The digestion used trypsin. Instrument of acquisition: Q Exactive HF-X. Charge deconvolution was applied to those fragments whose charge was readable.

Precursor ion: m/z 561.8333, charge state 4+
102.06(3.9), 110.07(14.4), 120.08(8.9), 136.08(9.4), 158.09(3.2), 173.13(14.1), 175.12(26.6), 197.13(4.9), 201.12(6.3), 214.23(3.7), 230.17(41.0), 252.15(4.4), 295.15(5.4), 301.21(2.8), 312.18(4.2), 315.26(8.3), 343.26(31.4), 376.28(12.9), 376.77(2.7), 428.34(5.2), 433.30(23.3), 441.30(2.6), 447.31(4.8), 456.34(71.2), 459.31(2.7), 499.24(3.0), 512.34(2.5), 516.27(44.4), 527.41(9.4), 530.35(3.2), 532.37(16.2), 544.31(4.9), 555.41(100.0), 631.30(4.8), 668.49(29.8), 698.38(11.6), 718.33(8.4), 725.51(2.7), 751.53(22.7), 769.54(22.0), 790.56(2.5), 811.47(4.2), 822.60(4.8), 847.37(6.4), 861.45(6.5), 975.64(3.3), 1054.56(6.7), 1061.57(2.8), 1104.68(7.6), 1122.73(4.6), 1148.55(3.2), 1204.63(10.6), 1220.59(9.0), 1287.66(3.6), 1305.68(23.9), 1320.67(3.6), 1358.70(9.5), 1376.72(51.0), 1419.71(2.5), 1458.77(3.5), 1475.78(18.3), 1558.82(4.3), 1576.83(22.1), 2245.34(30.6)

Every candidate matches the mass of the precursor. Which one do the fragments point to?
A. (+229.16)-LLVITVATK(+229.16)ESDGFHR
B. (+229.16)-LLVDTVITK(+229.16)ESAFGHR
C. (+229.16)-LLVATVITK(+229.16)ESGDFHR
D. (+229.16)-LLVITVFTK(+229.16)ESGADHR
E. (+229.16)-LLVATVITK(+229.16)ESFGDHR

A.

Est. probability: 0.99
Assignments: 102.06 is imm(E); 110.07 is imm(H); 120.08 is imm(F); 158.09 is y1-NH3; 173.13 is int TV-CO; 175.12 is y1; 201.12 is int TV; 230.17 is whole tag; 295.15 is y2-NH3; 312.18 is y2; 315.26 is a1; 343.26 is b1; 428.34 is a2; 441.30 is int TK(+229.16)-H2O; 456.34 is b2; 459.31 is int TK(+229.16); 499.24 is y4-NH3; 512.34 is int ATK(+229.16)-H2O; 516.27 is y4; 527.41 is a3; 530.35 is int ATK(+229.16); 555.41 is b3; 631.30 is y5; 668.49 is b4; 718.33 is y6; 751.53 is b5-H2O; 769.54 is b5; 847.37 is y7; 1204.63 is y8; 1287.66 is y9-H2O; 1305.68 is y9; 1358.70 is y10-H2O; 1376.72 is y10; 1475.78 is y11; 1558.82 is y12-H2O; 1576.83 is y12